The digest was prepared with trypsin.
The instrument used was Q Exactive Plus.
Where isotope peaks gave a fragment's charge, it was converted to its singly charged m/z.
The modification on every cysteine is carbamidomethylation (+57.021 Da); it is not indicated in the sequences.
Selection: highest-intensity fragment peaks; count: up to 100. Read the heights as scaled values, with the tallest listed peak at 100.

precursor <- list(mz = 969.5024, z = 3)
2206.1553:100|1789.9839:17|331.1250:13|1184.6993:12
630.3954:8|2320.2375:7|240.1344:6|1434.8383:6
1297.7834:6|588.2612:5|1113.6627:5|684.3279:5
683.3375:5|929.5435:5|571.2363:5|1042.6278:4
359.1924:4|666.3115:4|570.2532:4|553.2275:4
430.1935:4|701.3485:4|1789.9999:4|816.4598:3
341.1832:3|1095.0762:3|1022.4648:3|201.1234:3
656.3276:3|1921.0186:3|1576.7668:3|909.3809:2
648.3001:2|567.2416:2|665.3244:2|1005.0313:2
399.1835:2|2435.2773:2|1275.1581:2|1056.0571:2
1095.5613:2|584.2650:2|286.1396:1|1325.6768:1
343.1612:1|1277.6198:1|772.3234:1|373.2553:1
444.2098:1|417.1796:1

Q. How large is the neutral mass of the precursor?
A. Evaluating 3 × (m/z − 1.00728) gives 2905.485 Da.

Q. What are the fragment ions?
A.
| m/z | ion |
|---|---|
| 373.2553 | y3 +VVR |
| 630.3954 | y5 +KE |
| 816.4598 | y7 +AD |
| 929.5435 | y8 +L |
| 1042.6278 | y9 +L |
| 1113.6627 | y10 +A |
| 1184.6993 | y11 +A |
| 1297.7834 | y12 +L |
| 1434.8383 | y13 +H |
| 1789.9839 | y16 +PEE |
| 1921.0186 | y17 +M |
| 2206.1553 | y20 +PTS |
| 359.1924 | b4 |
| 588.2612 | b6 +ND |
| 701.3485 | b7 +I |
| 1095.0762 | y20-NH3++ |
| 240.1344 | b3-H2O |
| 341.1832 | b4-H2O |
| 570.2532 | b6-H2O |
| 571.2363 | b6-NH3 |
| 683.3375 | b7-H2O |
| 684.3279 | b7-NH3 |
| 201.1234 | int(TV) |
| 286.1396 | int(PTS) |
| 331.1250 | int(TND) |
| 343.1612 | int(NDI) |
| 417.1796 | int(PTSM) |
| 430.1935 | int(VTND) |
| 444.2098 | int(TNDI) |

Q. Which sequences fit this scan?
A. GTVTNDIPTSMPEEHLAALLADKEVVR - firm

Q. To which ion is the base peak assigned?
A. m/z: 2206.1553 | Ion: y20 | Description: the last 20 residues (PTSMPEEHLAALLADKEVVR), charge 1+

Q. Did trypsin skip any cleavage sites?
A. 1, after K23.